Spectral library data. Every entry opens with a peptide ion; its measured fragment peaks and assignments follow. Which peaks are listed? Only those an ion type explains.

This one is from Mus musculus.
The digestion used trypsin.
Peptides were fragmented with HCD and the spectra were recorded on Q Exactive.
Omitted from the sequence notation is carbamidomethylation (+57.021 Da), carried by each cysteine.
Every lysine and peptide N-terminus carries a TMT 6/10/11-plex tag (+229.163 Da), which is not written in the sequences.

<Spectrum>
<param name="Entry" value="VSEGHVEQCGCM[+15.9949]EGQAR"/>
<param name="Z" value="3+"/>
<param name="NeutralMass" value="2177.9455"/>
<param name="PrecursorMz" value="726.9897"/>
<masses>110.0718 175.1192 230.1706 246.1564 301.2443 329.2390 356.2035 370.2010 416.2712 419.7349 431.2370 484.2570 517.3195 545.3143 548.2867 560.2801 602.3358 643.3174 711.3994 739.3947 803.3457 860.3693 1020.3999 1148.4612 1277.5051</masses>
<heights>966 126 155 51 89 145 812 866 92 105 237 136 66 271 64 69 999 103 158 300 54 170 135 62 89</heights>
<ann>"immonium H" "y1" "tag ion" "y2" "a1" "b1" "y3-H2O" "b5 2+" "b2" "b6 2+" "y4" "b7 2+" "a3" "b3" "b8 2+" "y5" "b4" "y6-CH4SO" "a5" "b5" "y7-CH4SO" "y8-CH4SO" "y9-CH4SO" "y10-CH4SO" "y11-CH4SO"</ann>
</Spectrum>
Confidence in the match: 99%

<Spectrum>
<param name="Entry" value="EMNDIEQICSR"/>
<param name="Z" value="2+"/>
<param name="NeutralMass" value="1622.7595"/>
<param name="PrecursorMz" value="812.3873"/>
<masses>112.0874 133.0432 158.0925 175.1191 230.1703 245.1244 248.0702 262.1508 331.2180 359.2129 405.1550 422.1821 462.2583 490.2538 535.2683 604.2969 663.3243 719.3219 792.3668 803.8774 832.4074 905.4512 961.4511 1020.4808 1089.5082 1265.5630</masses>
<heights>74 112 155 301 851 90 72 106 349 619 197 101 87 179 72 144 301 999 106 88 251 454 312 65 234 141</heights>
<ann>"immonium R-NH3" "immonium C(cam)" "y1-NH3" "y1" "tag ion" "y2-NH3" "int(CS)" "y2" "a1" "b1" "y3-NH3" "y3" "a2" "b2" "y4" "b3" "y5" "b4" "y6" "precursor-NH3 2+" "b5" "y7" "b6" "y8" "b7" "y10"</ann>
</Spectrum>
Confidence in the match: 99%

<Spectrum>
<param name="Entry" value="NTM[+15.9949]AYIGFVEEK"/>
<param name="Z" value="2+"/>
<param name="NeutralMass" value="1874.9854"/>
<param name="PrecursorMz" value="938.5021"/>
<masses>120.0811 136.0760 230.1705 316.2185 344.2135 376.2761 417.2667 445.2616 505.3188 528.2988 592.2965 599.3360 616.3516 634.3618 663.3353 733.4291 762.3988 826.3949 875.4853 880.4976 906.5013 907.0030 932.5042 1050.6064</masses>
<heights>89 57 999 121 275 472 140 190 261 166 46 232 46 149 44 89 246 55 123 45 258 387 73 80</heights>
<ann>"immonium F" "immonium Y" "tag ion" "a1" "b1" "y1" "a2" "b2" "y2" "b3-CH4SO" "b3" "b4-CH4SO" "y3-H2O" "y3" "b4" "y4" "b5-CH4SO" "b5" "b6-CH4SO" "y5" "precursor-CH4SO 2+" "precursor-CH4SO 2+ isotope" "b7-CH4SO" "y7"</ann>
</Spectrum>
Confidence in the match: 99%